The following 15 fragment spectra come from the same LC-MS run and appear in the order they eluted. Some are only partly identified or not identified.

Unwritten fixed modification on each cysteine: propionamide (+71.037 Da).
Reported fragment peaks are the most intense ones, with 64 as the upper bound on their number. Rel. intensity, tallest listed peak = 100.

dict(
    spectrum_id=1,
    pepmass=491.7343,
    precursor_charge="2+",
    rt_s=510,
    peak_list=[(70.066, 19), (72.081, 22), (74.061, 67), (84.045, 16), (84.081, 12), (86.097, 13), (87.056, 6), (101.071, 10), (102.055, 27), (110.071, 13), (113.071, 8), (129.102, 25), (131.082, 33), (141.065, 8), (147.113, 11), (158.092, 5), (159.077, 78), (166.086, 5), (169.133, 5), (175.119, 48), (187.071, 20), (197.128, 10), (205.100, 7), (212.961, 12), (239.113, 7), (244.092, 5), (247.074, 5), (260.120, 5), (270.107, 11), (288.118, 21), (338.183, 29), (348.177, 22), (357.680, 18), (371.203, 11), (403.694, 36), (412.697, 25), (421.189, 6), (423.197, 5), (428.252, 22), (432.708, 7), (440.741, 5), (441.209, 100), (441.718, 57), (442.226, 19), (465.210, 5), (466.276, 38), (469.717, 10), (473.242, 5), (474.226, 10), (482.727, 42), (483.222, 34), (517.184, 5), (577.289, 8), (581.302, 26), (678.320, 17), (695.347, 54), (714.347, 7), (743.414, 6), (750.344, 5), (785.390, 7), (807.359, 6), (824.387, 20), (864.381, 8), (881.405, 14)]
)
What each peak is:
  175.119 y1
  338.183 y2
  466.276 y3
  581.302 y4
  695.347 y5
  348.177 y5 2+
  824.387 y6
  412.697 y6 2+
  881.405 y7
  441.209 y7 2+
  159.077 b2
  288.118 b3
  517.184 b5
  158.092 y1-NH3
  678.320 y5-NH3
  807.359 y6-NH3
  403.694 y6-H2O 2+
  864.381 y7-NH3
  141.065 b2-H2O
  270.107 b3-H2O
  74.061 a1
  131.082 a2
  260.120 a3
  482.727 prec-H2O 2+
  483.222 prec-NH3 2+
  187.071 internal GE
  244.092 internal EN
  84.045 immonium E-H2O
  84.081 immonium K-NH3
  87.056 immonium N
  102.055 immonium E
Candidate: TGENDKYR - 99%
Order not fixed by the main ion series: none

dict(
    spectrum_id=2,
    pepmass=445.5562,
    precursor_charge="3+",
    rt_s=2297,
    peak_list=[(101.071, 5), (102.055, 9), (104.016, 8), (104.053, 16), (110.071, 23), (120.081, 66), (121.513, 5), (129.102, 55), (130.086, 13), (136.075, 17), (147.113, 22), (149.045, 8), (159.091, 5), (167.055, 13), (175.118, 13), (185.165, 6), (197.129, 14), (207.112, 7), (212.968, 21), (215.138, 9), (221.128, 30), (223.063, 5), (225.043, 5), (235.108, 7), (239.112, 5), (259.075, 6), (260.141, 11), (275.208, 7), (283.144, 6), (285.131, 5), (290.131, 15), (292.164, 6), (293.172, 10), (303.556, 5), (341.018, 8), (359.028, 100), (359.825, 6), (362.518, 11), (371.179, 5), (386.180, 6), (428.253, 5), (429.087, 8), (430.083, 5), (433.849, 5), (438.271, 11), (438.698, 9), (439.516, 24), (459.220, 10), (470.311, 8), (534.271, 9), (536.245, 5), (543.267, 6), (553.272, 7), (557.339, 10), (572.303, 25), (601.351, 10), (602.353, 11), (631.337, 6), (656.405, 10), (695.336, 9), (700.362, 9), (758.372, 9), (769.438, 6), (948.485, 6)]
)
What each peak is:
  147.113 y1
  275.208 y2
  438.271 y3
  293.172 y4 2+
  700.362 y5
  948.485 y7
  543.267 y8 2+
  362.518 y8 3+
  386.180 b3
  129.102 y1-H2O
  130.086 y1-NH3
  534.271 y8-H2O 2+
  221.128 a2
  110.071 immonium H
  120.081 immonium F
  136.075 immonium Y
Candidate: TFHTFDFYKK via the M+1 peak - 99%
Order not fixed by the main ion series: T1-F2, T4-F5

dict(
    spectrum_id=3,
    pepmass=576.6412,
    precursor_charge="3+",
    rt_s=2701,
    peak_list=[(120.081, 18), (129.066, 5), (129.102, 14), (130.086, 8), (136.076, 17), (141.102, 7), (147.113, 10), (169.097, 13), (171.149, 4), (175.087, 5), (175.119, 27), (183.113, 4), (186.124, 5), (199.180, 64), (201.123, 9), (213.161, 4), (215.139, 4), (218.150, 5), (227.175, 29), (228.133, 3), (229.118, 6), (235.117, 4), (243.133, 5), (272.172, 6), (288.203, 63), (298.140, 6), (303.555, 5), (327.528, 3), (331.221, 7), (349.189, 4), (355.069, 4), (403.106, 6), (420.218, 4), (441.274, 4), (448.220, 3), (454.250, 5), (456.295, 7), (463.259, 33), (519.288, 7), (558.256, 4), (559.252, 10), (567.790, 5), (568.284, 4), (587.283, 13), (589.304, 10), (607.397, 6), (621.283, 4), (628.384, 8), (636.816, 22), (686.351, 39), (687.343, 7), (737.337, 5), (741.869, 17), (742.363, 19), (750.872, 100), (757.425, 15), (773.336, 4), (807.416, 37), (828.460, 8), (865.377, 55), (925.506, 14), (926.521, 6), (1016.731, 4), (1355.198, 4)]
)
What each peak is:
  175.119 y1
  331.221 y2
  589.304 y4
  587.283 y9 2+
  636.816 y10 2+
  686.351 y11 2+
  750.872 y12 2+
  807.416 y13 2+
  227.175 b2
  741.869 y12-H2O 2+
  742.363 y12-NH3 2+
  199.180 a2
  201.123 internal EV-CO
  215.139 internal LE-CO
  228.133 internal QV
  229.118 internal EV
  243.133 internal LE
  441.274 internal LEVV
Candidate: ILEVVNQVQDEERR via the M+1 peak - 99%
Order not fixed by the main ion series: N6-D10

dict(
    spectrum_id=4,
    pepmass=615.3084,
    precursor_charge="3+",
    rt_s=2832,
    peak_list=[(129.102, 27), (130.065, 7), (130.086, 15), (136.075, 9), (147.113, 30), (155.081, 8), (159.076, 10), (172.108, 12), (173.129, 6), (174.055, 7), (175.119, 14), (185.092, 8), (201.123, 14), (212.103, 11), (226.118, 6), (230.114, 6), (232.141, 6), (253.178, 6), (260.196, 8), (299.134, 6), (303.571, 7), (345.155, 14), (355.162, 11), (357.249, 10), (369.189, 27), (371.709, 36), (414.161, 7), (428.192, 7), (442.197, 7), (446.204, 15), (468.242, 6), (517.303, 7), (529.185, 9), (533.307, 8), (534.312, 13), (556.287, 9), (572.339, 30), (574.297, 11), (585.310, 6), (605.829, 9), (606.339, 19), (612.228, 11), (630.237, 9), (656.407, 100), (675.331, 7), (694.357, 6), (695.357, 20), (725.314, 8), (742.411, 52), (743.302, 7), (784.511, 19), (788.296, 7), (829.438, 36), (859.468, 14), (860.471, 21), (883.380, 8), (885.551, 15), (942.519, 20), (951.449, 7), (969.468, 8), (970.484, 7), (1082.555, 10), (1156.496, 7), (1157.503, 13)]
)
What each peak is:
  147.113 y1
  517.303 y4
  742.411 y6
  371.709 y6 2+
  829.438 y7
  942.519 y8
  159.076 b2
  788.296 b8
  129.102 y1-H2O
  130.086 y1-NH3
  883.380 b9-H2O
  299.134 internal SPN
  355.162 internal PQE
  414.161 internal PNSD
  468.242 internal PQEL
  529.185 internal PNSDD
  630.237 internal PNSDDT
Candidate: ASPNSDDTILSPQELQK via the M+1 peak - 90%
Order not fixed by the main ion series: A1-S2, P3-T8, P12-Q13, E14-Q16

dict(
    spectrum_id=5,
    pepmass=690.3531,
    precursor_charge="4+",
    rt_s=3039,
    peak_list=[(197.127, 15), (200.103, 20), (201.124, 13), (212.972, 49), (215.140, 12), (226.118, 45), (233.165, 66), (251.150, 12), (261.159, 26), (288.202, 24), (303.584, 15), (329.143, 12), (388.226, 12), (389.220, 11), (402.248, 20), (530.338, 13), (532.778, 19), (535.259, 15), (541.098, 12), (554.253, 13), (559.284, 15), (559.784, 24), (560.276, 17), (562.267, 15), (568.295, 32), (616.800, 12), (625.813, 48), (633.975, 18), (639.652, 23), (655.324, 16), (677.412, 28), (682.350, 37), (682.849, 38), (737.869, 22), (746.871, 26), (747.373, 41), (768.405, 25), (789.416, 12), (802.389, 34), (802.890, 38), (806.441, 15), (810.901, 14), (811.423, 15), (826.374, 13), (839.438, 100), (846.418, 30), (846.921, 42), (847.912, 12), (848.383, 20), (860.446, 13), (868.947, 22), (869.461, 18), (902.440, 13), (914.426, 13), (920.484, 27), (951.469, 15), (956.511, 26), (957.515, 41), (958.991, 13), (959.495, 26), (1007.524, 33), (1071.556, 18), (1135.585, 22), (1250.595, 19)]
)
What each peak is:
  288.202 y2
  402.248 y3
  530.338 y4
  677.412 y5
  806.441 y6
  920.484 y7
  1007.524 y8
  1250.595 y10
  625.813 y10 2+
  682.350 y11 2+
  746.871 y12 2+
  846.418 y14 2+
  639.652 y16 3+
  261.159 b2
  389.220 b3
  655.324 b5
  768.405 b6
  839.438 b7
  532.778 b9 2+
  1135.585 b10
  568.295 b10 2+
  810.901 b14 2+
  789.416 y6-NH3
  616.800 y10-H2O 2+
  737.869 y12-H2O 2+
  559.284 b10-H2O 2+
  559.784 b10-NH3 2+
  802.389 b14-NH3 2+
  233.165 a2
  200.103 internal QA
  226.118 internal PQ
  251.150 internal HL
  329.143 internal AQE
  554.253 internal PQAQE
  682.849 y11 2+ isotope
  747.373 y12 2+ isotope
  802.890 b14-NH3 2+ isotope
  846.921 y14 2+ isotope
Candidate: FLQEHLAPQAQEIDQSNEFKNLR via the M+3 peak - 99%
Order not fixed by the main ion series: F1-L2, E4-H5, P8-Q9, L22-R23

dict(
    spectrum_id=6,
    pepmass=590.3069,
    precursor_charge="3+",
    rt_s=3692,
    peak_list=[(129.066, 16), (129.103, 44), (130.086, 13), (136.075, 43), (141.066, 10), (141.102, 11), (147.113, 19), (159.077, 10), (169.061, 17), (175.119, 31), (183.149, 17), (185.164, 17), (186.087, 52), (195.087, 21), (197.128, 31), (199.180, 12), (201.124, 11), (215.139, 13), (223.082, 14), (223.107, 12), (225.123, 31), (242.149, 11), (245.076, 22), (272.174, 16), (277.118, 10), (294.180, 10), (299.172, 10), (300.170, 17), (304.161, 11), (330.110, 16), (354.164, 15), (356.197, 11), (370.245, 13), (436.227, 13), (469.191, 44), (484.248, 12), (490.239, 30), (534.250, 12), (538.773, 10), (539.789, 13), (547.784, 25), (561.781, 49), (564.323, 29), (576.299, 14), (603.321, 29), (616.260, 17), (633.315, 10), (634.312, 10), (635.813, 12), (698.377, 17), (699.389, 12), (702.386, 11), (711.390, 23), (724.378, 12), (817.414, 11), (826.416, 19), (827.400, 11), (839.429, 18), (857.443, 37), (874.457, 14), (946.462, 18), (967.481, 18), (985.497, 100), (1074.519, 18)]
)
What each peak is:
  175.119 y1
  304.161 y2
  490.239 y3
  603.321 y4
  702.386 y5
  817.414 y6
  946.462 y7
  1074.519 y8
  186.087 b2
  299.172 b3
  484.248 b6
  634.312 y10-NH3 2+
  169.061 b2-NH3
  242.149 internal LAG
Candidate: GQLAGGPIQEDVLWER via the M+1 peak - 99%
Order not fixed by the main ion series: G1-Q2, A4-G6, P7-I8

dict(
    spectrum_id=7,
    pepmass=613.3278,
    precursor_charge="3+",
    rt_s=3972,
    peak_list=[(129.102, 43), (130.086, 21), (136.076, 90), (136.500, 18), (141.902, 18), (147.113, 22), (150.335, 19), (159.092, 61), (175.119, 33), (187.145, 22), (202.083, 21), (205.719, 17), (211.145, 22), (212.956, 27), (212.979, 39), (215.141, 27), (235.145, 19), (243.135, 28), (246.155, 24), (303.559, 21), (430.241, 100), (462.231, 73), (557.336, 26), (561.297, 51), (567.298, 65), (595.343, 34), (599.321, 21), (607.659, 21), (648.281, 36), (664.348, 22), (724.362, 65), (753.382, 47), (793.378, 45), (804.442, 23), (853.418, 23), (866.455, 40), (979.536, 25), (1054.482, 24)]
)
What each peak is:
  175.119 y1
  246.155 y2
  430.241 y4
  567.298 y5
  753.382 y6
  866.455 y7
  979.536 y8
  595.343 y10 2+
  648.281 b5
  159.092 immonium W
Candidate: CPTQFPLILWHPSAR via the M+1 peak - 99%
Order not fixed by the main ion series: C1-F5, P6-L7, P12-S13

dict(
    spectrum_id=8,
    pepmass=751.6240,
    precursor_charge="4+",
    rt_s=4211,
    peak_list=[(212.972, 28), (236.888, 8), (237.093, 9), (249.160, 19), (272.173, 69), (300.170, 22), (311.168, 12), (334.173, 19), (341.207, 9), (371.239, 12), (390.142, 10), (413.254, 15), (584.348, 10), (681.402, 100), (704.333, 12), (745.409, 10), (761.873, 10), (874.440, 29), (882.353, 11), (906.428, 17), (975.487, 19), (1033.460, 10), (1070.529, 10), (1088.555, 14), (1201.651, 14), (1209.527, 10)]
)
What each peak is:
  272.173 y2
  371.239 y3
  584.348 y5
  681.402 y6
  341.207 y6 2+
  1070.529 y9
  334.173 b3
  311.168 internal PNV
  390.142 internal M(+15.99)NQ
Candidate: AVYLGELSHDQDVVEYIM(+15.99)NQPNVVPR via the M+2 peak - 60%

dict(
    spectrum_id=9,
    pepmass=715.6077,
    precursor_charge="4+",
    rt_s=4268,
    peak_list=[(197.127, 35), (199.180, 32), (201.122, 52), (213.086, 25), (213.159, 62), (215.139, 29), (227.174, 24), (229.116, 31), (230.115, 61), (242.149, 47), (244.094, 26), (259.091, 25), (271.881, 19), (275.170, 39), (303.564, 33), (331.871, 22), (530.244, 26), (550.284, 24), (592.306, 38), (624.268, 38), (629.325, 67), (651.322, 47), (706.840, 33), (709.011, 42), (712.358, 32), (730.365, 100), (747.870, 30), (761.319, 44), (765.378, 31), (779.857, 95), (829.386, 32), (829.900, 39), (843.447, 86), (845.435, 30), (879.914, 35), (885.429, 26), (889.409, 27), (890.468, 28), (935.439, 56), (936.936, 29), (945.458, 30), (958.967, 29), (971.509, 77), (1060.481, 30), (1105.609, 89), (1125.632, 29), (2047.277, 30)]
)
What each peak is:
  275.170 y3
  624.268 y6
  761.319 y7
  530.244 y10 2+
  779.857 y14 2+
  829.386 y15 2+
  879.914 y16 2+
  629.325 b5
  730.365 b6
  843.447 b7
  971.509 b8
  550.284 b9 2+
  201.122 y2-NH3
  935.439 y17-NH3 2+
  712.358 b6-H2O
  592.306 b10-NH3 2+
  197.127 internal TL-H2O
  215.139 internal TL
  229.116 internal VE
  242.149 internal LQ
  259.091 internal EE
Candidate: TRELETLQQTVEELQAQVHSM(+15.99)DGAK via the M+2 peak - 90%
Order not fixed by the main ion series: T1-E5, E12-Q15, A16-V18, S20-D22, G23-K25

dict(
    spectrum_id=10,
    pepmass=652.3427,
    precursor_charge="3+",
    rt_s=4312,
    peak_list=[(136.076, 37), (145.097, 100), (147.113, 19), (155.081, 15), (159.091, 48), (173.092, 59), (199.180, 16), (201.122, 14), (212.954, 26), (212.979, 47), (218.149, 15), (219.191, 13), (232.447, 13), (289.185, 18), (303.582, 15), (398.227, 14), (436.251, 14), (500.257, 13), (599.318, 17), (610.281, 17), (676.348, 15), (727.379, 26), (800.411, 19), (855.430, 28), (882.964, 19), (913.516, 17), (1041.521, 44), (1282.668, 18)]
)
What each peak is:
  147.113 y1
  218.149 y2
  289.185 y3
  145.097 y3 2+
  436.251 y4
  599.318 y5
  727.379 y6
  855.430 y7
  1041.521 y8
  1282.668 y10
  173.092 b2
  800.411 b7
  913.516 b8
  201.122 y2-NH3
  882.964 y14-NH3 2+
  155.081 b2-H2O
  136.076 immonium Y
  159.091 immonium W
Candidate: TAEEIKQIWQQYFAAK via the M+1 peak - 99%
Order not fixed by the main ion series: T1-A2, E3-K6

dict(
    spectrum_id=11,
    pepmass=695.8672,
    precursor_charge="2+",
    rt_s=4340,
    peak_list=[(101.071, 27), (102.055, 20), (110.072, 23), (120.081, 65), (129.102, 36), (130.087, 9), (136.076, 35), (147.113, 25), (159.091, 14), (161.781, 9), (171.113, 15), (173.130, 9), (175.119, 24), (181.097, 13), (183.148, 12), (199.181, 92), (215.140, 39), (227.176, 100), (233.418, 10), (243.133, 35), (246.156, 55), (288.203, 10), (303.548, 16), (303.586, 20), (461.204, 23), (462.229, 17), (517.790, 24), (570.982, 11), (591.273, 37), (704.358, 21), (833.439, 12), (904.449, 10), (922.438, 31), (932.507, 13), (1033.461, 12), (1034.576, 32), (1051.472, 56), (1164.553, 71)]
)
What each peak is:
  175.119 y1
  246.156 y2
  462.229 y4
  591.273 y5
  704.358 y6
  1051.472 y8
  1164.553 y9
  227.176 b2
  1033.461 y8-H2O
  199.181 a2
  215.140 internal IE-CO
  243.133 internal IE
  461.204 internal IEW(+31.99)
  102.055 immonium E
  159.091 immonium W
Candidate: ILIEW(+31.99)LETDAR - 90%
Order not fixed by the main ion series: E4-W5, T8-D9

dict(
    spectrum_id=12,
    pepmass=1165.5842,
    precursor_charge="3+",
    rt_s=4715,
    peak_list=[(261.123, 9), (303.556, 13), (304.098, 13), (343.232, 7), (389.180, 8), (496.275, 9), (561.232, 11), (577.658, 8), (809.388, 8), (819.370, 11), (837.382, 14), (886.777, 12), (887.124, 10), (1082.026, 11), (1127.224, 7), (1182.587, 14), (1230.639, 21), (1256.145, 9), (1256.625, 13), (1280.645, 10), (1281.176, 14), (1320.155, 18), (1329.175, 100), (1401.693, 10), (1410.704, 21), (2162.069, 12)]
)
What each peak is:
  1230.639 y10
  2162.069 y19
  1182.587 y21 2+
  1280.645 y23 2+
  1329.175 y24 2+
  1410.704 y25 2+
  304.098 b3
  561.232 b6
  837.382 b8
  1320.155 y24-H2O 2+
  1401.693 y25-H2O 2+
  819.370 b8-H2O
  809.388 a8
  261.123 internal YP
  496.275 internal PPVTT
Candidate: GMDLSGIYPPVTTPFTATAEVDYGKLEENLHK via the M+1 peak - 90%
Order not fixed by the main ion series: G1-D3, L4-G6, P10-V11, P14-D22, Y23-K32

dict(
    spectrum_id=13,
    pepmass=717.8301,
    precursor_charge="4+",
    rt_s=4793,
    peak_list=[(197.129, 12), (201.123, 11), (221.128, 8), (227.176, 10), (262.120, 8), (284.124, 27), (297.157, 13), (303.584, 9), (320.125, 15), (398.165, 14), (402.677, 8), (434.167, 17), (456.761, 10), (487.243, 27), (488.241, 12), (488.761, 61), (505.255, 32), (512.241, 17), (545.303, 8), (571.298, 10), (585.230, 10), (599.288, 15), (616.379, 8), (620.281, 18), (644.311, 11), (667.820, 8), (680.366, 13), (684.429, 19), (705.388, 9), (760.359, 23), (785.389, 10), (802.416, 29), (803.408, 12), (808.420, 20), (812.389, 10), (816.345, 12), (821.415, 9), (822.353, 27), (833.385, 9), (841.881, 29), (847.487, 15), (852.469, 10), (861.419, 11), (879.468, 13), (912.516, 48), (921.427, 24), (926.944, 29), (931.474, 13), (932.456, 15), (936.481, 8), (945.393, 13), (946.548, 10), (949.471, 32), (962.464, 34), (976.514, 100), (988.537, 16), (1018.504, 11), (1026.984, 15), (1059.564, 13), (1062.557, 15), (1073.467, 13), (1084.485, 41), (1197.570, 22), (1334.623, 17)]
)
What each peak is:
  822.353 y5
  921.427 y6
  1084.485 y7
  1197.570 y8
  599.288 y8 2+
  1334.623 y9
  667.820 y9 2+
  488.241 y10 3+
  760.359 y11 2+
  841.881 y12 2+
  926.944 y14 2+
  962.464 y15 2+
  1026.984 y16 2+
  812.389 y20 3+
  320.125 b3
  434.167 b4
  816.345 b8
  945.393 b9
  1073.467 b11
  402.677 y5-H2O 2+
  833.385 y12-NH3 2+
  585.230 b6-NH3
  284.124 internal PAD
  398.165 internal NPAD
Candidate: DGFNPADVEAGLYGQHLYVWDW(+31.99)QR - 45% or DGFNPADVEAGLYGQHLYVW(+31.99)DWQR - 45%
The peaks do not settle the modification site.

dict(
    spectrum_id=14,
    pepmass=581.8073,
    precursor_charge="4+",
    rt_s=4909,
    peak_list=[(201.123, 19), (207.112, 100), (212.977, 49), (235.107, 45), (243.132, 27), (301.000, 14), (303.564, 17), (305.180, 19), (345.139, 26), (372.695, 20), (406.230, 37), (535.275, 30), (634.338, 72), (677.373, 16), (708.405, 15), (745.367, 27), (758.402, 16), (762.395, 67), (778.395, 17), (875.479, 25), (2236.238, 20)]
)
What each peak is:
  305.180 y3
  406.230 y4
  535.275 y5
  634.338 y6
  762.395 y7
  875.479 y8
  235.107 b2
  778.395 b7
  745.367 y7-NH3
  372.695 y7-H2O 2+
  207.112 a2
  201.123 internal SL
  243.132 internal LE
  345.139 internal NTE
Candidate: SFLESLTVNTENLLQVETTGK via the M+1 peak - 90%
Order not fixed by the main ion series: S1-F2, L3-T7, V8-L13, T19-K21

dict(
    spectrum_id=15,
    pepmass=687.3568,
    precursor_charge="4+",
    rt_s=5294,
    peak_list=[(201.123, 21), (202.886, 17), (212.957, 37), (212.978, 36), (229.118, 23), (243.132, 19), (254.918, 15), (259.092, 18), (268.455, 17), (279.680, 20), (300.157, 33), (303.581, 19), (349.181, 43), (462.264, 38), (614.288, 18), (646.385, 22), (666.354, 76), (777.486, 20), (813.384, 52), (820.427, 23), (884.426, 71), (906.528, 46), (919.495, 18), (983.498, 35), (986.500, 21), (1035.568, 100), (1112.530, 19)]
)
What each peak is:
  349.181 y3
  462.264 y4
  666.354 y6
  813.384 y7
  884.426 y8
  983.498 y9
  1112.530 y10
  777.486 b8
  906.528 b9
  1035.568 b10
  820.427 y8-CH4SO
  919.495 y9-CH4SO
  646.385 b7-H2O
  201.123 internal LS
  229.118 internal EV
  243.132 internal LE
  259.092 internal EE
  300.157 internal GEL
Candidate: VPGPVLTLEEVEGELAEVAM(+15.99)GFLSSR via the M+1 peak - 90%
Order not fixed by the main ion series: V1-L8, V11-A16, G21-F22, S24-R26

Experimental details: This one is from Bos taurus. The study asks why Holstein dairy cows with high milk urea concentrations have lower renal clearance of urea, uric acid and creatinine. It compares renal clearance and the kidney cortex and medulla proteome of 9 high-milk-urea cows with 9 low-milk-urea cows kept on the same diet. Recorded for this sample: strain: German Holstein; material: kidney cortex and medulla; medium: total mixed ration, 15% crude protein. Enzyme: trypsin. What were the spectra measured on? Q Exactive HF.